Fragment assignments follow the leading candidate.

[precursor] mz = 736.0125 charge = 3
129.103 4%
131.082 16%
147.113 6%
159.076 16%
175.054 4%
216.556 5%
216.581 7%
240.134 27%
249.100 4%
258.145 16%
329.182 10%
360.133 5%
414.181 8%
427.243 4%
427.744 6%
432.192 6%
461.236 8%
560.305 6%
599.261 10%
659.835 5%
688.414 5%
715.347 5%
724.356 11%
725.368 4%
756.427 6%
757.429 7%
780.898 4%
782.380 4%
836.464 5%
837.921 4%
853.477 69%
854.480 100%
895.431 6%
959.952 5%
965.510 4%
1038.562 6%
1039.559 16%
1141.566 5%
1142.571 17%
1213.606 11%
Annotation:
y1-H2O 129.103
a2 131.082
y1 147.113
b2 159.076
y13^2 659.835
y7 688.414
y14-H2O^2 715.347
y14^2 724.356
y15^2 780.898
y16^2 837.921
y17^2 895.431
y18^2 959.952
Top candidate: SAEEDNLEEDDTAVSGRGLAK [good, 90%]
Modified residues: none
Bond coverage: 9 of 20
Source protein: Protein bassoon (Bsn, O88737)
Location: 865-885
Residues the ladder does not order: S1-A2, E9-V14, S15-A20

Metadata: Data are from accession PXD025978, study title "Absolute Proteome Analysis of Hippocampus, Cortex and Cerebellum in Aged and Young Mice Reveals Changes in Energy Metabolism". The sample originates from Mus musculus. Sample conditions: strain: C57BL/10J; extract: SDS lysate, MED FASP LysC and trypsin digest. Proteins were proteolysed with trypsin. MS2 spectra: HCD, acquired on Q Exactive HF.